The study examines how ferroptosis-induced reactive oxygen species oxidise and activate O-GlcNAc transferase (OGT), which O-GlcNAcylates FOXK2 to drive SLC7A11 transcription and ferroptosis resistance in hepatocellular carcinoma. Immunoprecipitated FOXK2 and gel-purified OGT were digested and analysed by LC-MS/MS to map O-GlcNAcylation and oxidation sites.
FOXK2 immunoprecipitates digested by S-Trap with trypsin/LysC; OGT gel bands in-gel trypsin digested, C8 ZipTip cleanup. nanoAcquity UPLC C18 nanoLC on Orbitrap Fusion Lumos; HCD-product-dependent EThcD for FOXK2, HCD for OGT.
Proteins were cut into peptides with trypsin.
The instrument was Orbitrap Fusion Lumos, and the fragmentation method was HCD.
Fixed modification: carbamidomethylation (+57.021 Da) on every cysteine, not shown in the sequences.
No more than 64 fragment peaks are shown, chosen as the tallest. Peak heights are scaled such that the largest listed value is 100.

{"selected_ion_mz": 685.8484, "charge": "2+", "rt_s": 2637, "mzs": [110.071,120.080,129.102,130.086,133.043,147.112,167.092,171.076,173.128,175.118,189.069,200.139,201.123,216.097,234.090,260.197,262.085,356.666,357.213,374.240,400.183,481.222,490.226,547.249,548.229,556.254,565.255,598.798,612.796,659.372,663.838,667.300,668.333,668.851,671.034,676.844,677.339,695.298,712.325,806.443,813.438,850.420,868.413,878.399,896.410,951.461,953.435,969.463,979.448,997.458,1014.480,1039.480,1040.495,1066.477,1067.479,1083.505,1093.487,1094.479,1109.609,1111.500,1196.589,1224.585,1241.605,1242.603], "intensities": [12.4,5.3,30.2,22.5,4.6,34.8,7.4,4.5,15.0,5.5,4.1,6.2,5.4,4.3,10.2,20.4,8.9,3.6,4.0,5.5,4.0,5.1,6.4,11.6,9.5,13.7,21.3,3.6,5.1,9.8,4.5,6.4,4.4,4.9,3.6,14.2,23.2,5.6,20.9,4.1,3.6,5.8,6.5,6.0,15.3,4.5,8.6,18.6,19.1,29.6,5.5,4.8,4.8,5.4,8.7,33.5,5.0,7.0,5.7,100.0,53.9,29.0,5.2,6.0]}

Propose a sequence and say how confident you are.
CTFRFPSTNIK
Match probability: 99%

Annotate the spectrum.
120.080 imm(F)
129.102 y1-H2O
130.086 y1-NH3
133.043 a1
147.112 y1
216.097 TN internal
234.090 a2
260.197 y2
262.085 b2
356.666 b5++
357.213 y3-NH3
374.240 y3
400.183 PSTN internal
490.226 b8-H2O++
547.249 b4-H2O
548.229 b4-NH3
556.254 b9++
565.255 b4
612.796 b10++
659.372 y6
676.844 parent-H2O++
677.339 parent-NH3++
695.298 b5-NH3
712.325 b5
806.443 y7
868.413 a7
878.399 b7-H2O
896.410 b7
969.463 a8
979.448 b8-H2O
997.458 b8
1083.505 a9
1093.487 b9-H2O
1094.479 b9-NH3
1109.609 y9
1111.500 b9
1196.589 a10
1224.585 b10

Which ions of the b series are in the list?
b2, b4, b5, b7, b8, b9 and b10.